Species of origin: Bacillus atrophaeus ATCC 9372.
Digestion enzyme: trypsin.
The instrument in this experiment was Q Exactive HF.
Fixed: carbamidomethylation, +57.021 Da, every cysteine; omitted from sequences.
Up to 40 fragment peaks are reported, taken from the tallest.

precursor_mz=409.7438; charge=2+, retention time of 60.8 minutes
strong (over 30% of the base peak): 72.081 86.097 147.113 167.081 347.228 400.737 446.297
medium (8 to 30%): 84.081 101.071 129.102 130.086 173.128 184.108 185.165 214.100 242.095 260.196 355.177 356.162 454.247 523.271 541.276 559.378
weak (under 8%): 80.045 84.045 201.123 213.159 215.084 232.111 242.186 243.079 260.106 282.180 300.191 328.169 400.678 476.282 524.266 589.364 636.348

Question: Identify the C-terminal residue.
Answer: That is lysine (K).

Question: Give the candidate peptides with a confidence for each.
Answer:
- QMLVSIK, probability 99%

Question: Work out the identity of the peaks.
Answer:
86.10,Imm-L/I
347.23,y3
400.74,p-H2O^2
147.11,y1
72.08,Imm-V
446.30,y4
130.09,y1-NH3
129.10,y1-H2O
559.38,y5
84.08,Imm-K-NH3
356.16,b3-NH3
242.10,b2-H2O
260.20,y2
355.18,b3-H2O
185.17,int. LV-CO
541.28,b5-H2O
173.13,int. SI-CO
101.07,a1
454.25,b4-H2O
84.05,Imm-Q-NH3
300.19,int. LVS
282.18,int. LVS-H2O
232.11,a2
213.16,int. LV
243.08,b2-NH3
201.12,int. SI
260.11,b2
242.19,y2-H2O